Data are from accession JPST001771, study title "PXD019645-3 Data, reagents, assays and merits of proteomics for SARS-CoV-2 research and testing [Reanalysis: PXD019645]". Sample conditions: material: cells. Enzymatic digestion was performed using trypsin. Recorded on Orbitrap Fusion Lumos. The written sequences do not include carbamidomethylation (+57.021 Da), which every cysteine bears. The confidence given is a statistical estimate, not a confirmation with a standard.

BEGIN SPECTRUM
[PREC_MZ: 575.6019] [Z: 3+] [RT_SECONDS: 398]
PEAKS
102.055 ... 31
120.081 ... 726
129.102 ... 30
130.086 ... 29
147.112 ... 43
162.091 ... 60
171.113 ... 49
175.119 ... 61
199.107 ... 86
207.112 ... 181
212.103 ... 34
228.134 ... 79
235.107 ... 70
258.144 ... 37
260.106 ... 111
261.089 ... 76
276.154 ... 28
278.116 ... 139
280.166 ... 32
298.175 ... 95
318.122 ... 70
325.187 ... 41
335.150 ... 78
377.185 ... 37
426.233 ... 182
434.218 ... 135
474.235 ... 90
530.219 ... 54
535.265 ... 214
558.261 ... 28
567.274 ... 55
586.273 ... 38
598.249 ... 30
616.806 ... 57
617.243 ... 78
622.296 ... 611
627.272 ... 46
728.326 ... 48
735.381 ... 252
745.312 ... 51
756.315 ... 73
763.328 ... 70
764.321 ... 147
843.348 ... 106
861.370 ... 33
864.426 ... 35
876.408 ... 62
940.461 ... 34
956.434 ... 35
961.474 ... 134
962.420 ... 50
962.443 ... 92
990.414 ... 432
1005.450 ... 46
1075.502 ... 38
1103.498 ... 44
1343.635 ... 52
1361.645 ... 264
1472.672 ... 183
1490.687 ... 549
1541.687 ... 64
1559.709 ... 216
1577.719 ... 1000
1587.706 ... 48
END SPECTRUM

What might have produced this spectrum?
FSEERDPELSTVCR
How sure: very high, 99%

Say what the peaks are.
Imm-E 102.06 | Imm-F 120.08 | y1 175.12 | a2 207.11 | b2 235.11 | int(VC) 260.11 | y2-NH3 318.12 | y2 335.15 | y3 434.22 | int(EERD) 530.22 | y4 535.27 | y10^2 616.81 | y5 622.30 | y6 735.38 | b6 764.32 | b7 861.37 | y7 864.43 | y8 961.47 | a8 962.42 | b8 990.41 | a9 1075.50 | b9 1103.50 | y11-H2O 1343.64 | y11 1361.65 | y12-H2O 1472.67 | y12 1490.69 | y13-H2O 1559.71 | y13 1577.72

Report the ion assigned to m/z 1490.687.
The peak at m/z 1490.687 comes from y12, that is, the last 12 residues (EERDPELSTVCR), charge 1+.